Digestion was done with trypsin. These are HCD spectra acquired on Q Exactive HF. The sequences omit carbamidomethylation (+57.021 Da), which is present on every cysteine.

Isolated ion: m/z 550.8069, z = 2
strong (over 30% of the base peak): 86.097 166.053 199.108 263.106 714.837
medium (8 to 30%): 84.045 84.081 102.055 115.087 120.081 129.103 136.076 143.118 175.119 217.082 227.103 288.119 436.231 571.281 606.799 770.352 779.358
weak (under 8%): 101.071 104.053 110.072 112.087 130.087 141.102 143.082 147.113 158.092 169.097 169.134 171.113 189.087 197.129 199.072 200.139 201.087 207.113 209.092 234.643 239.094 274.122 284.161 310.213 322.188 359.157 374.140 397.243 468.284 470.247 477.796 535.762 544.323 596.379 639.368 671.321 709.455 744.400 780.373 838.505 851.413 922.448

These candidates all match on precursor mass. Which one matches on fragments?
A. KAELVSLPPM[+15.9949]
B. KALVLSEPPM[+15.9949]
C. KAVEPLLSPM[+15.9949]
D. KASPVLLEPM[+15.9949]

KASPVLLEPM[+15.9949] (D).

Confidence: near certain
What each peak is: 263.106 -> y2, 199.108 -> y2-CH4SO, 166.053 -> y1, 86.097 -> L/I immonium, 84.081 -> K-NH3 immonium, 102.055 -> E immonium, 84.045 -> E-H2O immonium, 310.213 -> int PVL, 596.379 -> b6, 200.139 -> b2, 374.140 -> y3-H2O, 838.505 -> b8, 468.284 -> b9 2+, 709.455 -> b7, 104.053 -> M immonium, 397.243 -> int SPVL, 284.161 -> int SPV